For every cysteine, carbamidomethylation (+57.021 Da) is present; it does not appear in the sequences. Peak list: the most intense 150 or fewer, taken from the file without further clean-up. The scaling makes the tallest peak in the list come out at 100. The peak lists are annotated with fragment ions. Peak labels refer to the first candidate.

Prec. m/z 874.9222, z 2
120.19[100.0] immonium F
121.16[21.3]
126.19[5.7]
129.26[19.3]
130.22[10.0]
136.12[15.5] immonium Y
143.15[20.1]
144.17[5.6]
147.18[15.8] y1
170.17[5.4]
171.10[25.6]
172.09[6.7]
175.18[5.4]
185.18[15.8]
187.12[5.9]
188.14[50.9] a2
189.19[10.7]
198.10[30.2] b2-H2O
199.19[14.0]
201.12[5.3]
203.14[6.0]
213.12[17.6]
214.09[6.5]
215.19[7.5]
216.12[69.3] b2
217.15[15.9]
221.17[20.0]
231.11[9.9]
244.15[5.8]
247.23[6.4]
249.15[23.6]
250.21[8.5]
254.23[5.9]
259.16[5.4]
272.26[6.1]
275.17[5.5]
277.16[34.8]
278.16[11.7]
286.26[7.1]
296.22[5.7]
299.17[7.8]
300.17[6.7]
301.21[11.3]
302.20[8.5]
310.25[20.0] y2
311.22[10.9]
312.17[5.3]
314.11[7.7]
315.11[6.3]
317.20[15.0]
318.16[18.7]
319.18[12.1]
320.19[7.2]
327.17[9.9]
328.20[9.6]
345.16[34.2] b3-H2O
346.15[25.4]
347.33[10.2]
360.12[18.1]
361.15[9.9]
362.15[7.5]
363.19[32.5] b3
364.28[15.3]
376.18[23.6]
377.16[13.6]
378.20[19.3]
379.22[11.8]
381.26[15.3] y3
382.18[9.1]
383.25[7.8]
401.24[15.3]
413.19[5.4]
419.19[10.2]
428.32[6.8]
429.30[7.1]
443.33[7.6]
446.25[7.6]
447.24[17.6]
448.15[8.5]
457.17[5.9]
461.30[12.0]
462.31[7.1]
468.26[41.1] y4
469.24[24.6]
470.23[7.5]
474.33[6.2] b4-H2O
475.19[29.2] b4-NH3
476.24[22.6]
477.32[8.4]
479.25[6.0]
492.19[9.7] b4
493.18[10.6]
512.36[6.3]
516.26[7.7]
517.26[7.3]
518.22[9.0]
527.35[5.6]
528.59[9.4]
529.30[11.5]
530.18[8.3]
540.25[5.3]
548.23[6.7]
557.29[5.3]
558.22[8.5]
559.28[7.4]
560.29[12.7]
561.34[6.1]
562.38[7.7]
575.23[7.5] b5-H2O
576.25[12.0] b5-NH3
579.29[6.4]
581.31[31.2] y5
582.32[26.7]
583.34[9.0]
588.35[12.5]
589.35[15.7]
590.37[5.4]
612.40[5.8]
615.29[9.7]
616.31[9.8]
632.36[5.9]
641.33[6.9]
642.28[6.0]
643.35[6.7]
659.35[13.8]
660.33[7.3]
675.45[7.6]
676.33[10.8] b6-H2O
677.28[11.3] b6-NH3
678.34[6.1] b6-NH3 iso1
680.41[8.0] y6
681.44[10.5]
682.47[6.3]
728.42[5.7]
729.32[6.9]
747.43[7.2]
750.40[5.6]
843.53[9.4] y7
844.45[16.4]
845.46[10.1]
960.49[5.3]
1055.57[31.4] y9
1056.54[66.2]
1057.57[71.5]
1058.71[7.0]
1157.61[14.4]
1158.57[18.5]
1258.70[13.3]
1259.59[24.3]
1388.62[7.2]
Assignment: NTFETTPDYVLSAYK
Assignment confidence: firm
Calculated monoisotopic mass: 1747.8305 Da
Intensity explained: 29%
Bond coverage: 11 of 14
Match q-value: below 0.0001

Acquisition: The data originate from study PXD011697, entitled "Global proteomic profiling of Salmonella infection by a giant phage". Sample details: organism: Salmonella enterica serovar Typhimurium; material: cells; medium: M9CA medium with glucose. Digestion was done with trypsin. Instrument of acquisition: Orbitrap Fusion Lumos. Fragments were measured at unit resolution, so match them within 0.5 m/z.